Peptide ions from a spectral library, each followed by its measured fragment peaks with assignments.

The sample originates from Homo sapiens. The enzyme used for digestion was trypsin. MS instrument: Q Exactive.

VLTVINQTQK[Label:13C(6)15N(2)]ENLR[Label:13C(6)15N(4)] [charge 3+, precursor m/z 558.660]
120.081	45	?
128.107	6	?
129.102	14	?
136.076	6	?
137.103	14	?
137.116	22	?
146.097	32	?
155.128	14	?
157.097	6	?
160.043	5	?
173.129	78	?
178.053	19	?
183.113	8	?
185.128	22	y(1)+
185.165	70	a(2)+
187.144	36	?
200.071	5	?
201.104	5	?
201.123	39	?
210.026	7	?
213.160	28	b(2)+
215.139	13	?
225.101	6	?
226.082	5	?
228.134	12	?
243.112	29	?
247.166	6	?
261.095	5	?
261.124	100	?
265.175	13	?
266.159	17	?
272.158	5	?
283.186	11	?
289.119	17	?
296.196	14	b(3)-H2O+
314.208	8	b(3)+
321.237	10	?
372.156	9	?
412.256	12	y(3)+
508.179	7	?
508.784	6	y(8)-H2O++
509.279	7	y(8)-NH3++
540.236	7	?
541.303	13	y(4)+
566.300	6	y(9)-NH3++
574.812	18	y(9)++
631.356	23	y(10)++
643.327	7	?
653.300	10	?
677.411	15	y(5)+
680.885	9	y(11)++
731.408	15	y(12)++
736.902	5	?
772.368	9	?
790.356	8	?
795.395	7	?
805.465	14	y(6)+
903.409	25	?
906.514	25	y(7)+
1034.572	11	y(8)+
1079.474	8	?
1131.595	8	y(9)-NH3+
1148.612	20	y(9)+
1261.696	9	y(10)+
P(correct): 0.99

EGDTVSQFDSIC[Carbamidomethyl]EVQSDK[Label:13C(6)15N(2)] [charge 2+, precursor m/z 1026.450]
155.127	20	y(1)+
160.043	15	?
160.888	11	?
169.061	17	b(2)-H2O+
169.975	13	?
176.021	16	?
178.053	100	?
199.071	16	internal DT-H2O
201.122	18	internal TV
210.025	47	?
216.099	35	internal SQ
217.083	26	internal DT
256.092	18	?
270.152	19	y(2)+
284.089	30	b(3)-H2O+
290.082	33	internal C[Carbamidomethyl]E
349.113	22	?
357.141	26	?
357.187	50	y(3)+
367.124	80	?
385.095	17	?
385.135	84	b(4)-H2O+
386.131	23	?
439.186	27	?
456.214	39	?
457.201	18	?
461.708	18	?
466.192	30	?
467.234	26	y(4)-H2O+
468.219	46	y(4)-NH3+
484.203	43	b(5)-H2O+
485.245	53	y(4)+
503.222	16	?
584.312	30	y(5)+
612.989	19	?
855.389	18	y(7)-H2O+
873.384	64	y(7)+
906.195	20	?
986.466	22	y(8)+
1073.519	34	y(9)+
1188.533	36	y(10)+
1251.036	21	?
1335.604	72	y(11)+
1451.914	21	?
1550.698	90	y(13)+
1551.682	90	?
P(correct): 0.99